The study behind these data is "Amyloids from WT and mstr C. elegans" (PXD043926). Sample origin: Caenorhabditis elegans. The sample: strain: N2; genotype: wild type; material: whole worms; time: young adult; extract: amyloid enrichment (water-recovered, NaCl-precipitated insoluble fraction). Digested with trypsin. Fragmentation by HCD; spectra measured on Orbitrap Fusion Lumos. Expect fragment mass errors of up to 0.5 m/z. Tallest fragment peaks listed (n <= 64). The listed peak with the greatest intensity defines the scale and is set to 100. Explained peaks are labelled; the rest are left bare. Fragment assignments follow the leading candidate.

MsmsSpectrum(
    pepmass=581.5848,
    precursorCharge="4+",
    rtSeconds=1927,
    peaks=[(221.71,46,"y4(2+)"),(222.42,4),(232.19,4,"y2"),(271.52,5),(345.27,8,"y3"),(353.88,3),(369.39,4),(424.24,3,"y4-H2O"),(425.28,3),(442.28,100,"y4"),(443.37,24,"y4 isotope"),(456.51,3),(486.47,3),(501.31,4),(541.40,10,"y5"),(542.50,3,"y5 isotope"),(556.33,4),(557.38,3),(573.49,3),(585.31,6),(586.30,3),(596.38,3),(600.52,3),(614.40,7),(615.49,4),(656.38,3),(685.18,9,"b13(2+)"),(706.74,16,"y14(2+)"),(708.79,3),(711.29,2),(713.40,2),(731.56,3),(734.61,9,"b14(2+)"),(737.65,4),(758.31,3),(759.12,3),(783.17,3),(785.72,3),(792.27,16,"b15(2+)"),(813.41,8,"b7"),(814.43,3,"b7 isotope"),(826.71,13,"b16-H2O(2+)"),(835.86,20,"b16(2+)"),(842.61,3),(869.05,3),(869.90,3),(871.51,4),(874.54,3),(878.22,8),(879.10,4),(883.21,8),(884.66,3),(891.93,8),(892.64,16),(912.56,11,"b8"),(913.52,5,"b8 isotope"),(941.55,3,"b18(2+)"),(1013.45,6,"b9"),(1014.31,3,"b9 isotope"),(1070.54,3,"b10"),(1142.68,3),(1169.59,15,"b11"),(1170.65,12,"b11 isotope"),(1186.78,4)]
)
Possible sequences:
1. LSVREPMVTGVKAVDSLVPIGR - near certain, 99%
Formula: C102H179N29O30S
Calculated monoisotopic mass: 2322.3093 Da
Precursor error: +0.3 ppm
Intensity explained: 68%
Cleavages seen: 13 of 21
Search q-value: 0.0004
Source protein: ATP synthase subunit alpha, mitochondrial (atp-1, Q9XXK1)
Species: Caenorhabditis elegans
Precursor neutral mass: 2322.310 Da